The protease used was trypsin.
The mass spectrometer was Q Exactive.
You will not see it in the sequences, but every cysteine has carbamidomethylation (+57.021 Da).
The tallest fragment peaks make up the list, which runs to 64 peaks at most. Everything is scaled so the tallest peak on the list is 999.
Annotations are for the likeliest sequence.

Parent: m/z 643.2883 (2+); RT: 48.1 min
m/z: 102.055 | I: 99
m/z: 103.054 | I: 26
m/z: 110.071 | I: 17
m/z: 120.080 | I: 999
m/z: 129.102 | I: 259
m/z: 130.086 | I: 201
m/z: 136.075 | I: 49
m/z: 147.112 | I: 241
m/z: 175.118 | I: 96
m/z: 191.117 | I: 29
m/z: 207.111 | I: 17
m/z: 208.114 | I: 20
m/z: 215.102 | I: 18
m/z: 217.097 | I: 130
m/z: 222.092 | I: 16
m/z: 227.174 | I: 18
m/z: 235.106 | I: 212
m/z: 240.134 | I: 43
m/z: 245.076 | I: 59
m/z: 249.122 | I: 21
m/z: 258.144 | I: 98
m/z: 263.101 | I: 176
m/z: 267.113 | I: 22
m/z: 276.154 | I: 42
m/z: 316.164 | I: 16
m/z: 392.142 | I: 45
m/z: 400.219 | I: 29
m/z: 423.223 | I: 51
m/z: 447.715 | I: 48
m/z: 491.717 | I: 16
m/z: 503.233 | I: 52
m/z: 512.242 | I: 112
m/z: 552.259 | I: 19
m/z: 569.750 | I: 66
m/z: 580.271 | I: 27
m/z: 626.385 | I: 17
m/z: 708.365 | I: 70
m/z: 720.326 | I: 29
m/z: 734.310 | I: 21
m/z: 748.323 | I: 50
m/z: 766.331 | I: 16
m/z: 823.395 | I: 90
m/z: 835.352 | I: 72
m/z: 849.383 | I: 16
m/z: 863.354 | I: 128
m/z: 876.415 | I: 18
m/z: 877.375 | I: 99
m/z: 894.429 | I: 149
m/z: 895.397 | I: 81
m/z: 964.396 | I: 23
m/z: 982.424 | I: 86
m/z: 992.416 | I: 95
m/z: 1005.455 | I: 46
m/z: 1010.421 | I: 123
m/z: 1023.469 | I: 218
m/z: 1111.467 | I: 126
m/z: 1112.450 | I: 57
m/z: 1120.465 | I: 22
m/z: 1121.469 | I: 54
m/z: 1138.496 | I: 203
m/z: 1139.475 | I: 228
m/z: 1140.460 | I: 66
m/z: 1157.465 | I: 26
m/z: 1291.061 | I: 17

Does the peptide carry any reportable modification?
The answer is no.

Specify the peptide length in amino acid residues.
Residue count: 10.

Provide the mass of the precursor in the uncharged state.
The calculation (m/z − 1.00728) × 2 returns 1284.562 Da.

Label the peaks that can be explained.
147.112: y1 +K
276.154: y2 +E
423.223: y3 +F
552.259: y4 +E
708.365: y5 +R
823.395: y6 +D
894.429: y7 +A
447.715: y7++
1023.469: y8 +E
512.242: y8++
1138.496: y9 +D
569.750: y9++
263.101: b2 +FD
392.142: b3 +E
734.310: b6 +ADR
863.354: b7 +E
1010.421: b8 +F
1139.475: b9 +E
129.102: y1-H2O
130.086: y1-NH3
258.144: y2-H2O
876.415: y7-H2O
1005.455: y8-H2O
503.233: y8-H2O++
992.416: b8-H2O
1121.469: b9-H2O
235.106: a2
835.352: a7
982.424: a8
1111.467: a9
245.076: internal DE
102.055: imm E
120.080: imm F

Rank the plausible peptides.
FDEADREFEK (confidence 99%)

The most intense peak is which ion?
Peak m/z 120.080 -> imm F: the immonium ion of phenylalanine.

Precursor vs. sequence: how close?
The computed m/z is 643.2884; the error is therefore -0.2 ppm.

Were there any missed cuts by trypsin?
1 altogether: after R6.

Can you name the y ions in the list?
y1, y2, y3, y4, y5, y6, y7, y8 and y9.